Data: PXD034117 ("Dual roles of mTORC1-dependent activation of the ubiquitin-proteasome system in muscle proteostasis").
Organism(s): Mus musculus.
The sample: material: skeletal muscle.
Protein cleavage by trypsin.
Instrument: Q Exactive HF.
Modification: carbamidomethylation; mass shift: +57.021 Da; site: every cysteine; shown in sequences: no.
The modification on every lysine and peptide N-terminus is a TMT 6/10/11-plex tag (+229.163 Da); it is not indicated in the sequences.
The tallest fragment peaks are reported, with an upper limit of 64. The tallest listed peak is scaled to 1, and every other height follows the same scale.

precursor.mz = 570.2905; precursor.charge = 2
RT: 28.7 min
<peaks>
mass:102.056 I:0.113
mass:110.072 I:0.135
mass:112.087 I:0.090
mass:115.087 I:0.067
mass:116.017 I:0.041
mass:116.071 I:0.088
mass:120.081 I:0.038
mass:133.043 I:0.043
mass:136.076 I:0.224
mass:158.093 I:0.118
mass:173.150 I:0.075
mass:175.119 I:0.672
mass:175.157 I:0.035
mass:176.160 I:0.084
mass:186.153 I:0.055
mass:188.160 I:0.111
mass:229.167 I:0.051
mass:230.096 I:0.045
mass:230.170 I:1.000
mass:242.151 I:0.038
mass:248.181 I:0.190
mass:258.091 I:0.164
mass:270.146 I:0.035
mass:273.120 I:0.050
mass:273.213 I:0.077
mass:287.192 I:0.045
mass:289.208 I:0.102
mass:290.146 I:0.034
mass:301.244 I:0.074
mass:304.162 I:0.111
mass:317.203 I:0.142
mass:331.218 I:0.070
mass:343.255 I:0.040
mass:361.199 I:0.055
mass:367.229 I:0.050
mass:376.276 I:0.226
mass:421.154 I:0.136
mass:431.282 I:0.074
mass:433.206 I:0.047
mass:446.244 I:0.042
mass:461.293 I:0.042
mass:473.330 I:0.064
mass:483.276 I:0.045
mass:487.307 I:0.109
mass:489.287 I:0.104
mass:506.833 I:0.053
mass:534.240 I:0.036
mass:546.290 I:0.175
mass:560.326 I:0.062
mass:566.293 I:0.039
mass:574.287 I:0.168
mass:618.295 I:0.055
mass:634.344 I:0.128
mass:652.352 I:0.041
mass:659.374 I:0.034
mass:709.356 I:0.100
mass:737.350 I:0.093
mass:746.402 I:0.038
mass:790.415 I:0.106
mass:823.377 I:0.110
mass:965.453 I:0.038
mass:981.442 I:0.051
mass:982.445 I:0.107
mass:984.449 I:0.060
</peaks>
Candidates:
  SPCYIDR | 0.95
Modifications: only the fixed ones; Chemical formula: C46[13C]4H79N12[15N]O15S; Calculated monoisotopic mass: 1138.5644 Da; Matched intensity: 50%; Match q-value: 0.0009; Neutral mass: 1138.566 Da; Order not shown by the fragments: P2-C3
Peak annotations: 112.087 [imm R-NH3]; 133.043 [imm C(cam)]; 136.076 [imm Y]; 158.093 [y1-NH3]; 175.119 [y1]; 230.170 [tag ion]; 273.120 [y2-NH3]; 289.208 [a1]; 290.146 [y2]; 317.203 [b1]; 421.154 [int PCY]; 534.240 [int PCYI]; 546.290 [a3]; 566.293 [y4]; 574.287 [b3]; 709.356 [a4]; 737.350 [b4]; 823.377 [y6]; 965.453 [b6]